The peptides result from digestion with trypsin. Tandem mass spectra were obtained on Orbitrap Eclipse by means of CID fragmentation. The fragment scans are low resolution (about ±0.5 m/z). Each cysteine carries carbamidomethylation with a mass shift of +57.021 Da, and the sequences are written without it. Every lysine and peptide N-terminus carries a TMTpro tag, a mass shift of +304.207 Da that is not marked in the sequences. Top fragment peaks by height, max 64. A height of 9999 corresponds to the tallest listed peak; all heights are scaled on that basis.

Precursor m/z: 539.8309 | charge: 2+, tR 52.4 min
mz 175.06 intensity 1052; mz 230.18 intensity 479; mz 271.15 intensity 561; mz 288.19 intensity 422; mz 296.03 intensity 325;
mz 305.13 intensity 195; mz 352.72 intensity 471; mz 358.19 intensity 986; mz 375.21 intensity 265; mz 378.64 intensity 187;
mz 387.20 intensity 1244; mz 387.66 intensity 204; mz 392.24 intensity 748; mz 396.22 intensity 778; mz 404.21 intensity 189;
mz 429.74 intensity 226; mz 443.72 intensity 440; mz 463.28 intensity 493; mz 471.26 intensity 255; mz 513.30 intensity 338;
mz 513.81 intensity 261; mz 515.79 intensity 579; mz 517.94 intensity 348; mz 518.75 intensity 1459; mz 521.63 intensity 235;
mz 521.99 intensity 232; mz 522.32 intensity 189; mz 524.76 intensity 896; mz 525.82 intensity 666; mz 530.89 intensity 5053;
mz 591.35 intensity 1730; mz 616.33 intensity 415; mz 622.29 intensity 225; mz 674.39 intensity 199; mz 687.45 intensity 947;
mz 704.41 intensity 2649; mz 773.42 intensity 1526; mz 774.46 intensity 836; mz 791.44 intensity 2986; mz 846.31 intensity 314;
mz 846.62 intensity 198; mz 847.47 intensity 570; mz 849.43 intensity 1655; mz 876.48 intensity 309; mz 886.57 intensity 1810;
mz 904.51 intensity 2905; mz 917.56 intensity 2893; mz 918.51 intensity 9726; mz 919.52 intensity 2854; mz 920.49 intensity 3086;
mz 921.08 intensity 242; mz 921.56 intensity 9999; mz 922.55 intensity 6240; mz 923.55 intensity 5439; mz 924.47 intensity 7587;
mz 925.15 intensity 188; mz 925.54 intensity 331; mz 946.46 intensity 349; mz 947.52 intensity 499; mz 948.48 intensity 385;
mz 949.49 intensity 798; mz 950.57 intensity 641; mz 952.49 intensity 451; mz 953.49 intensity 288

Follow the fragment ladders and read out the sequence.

The 2+ precursor at m/z 539.8309 corresponds to a neutral mass of 1077.647 Da.

Reading from the C-terminal end, the y series starts at water plus a proton (19.018):
y1 175.06: +156.04 = R
y2 288.19: +113.13 = L/I
y3 375.21: +87.02 = S
y5 616.33: +241.12 = a gap consistent with L/I + Q
y6 687.45: +71.12 = A
Spacing between the final y ion and MH+: 391.20 = S with the terminal +304.21

Starting from a proton (1.007), the b series reads from the N-terminus:
b1 392.24: +391.23 = S with the terminal +304.21
b2 463.28: +71.04 = A
b3 591.35: +128.07 = Q
b4 704.41: +113.06 = L/I
b5 791.44: +87.03 = S
b6 904.51: +113.07 = L/I
How far from the last b ion to MH+ minus water? 156.13 = R

Match = SAQLSLR, mass (calc.) = 1077.647 Da. The masses do not tell L from I, so that choice is not read from the ladders.

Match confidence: 0.99
Annotation:
175.06  y1
271.15  y2-NH3
288.19  y2
358.19  y3-NH3
375.21  y3
392.24  b1
463.28  b2
471.26  y4-NH3
530.89  parent-H2O^2
591.35  b3
616.33  y5
687.45  y6
704.41  b4
773.42  b5-H2O
791.44  b5
886.57  b6-H2O
904.51  b6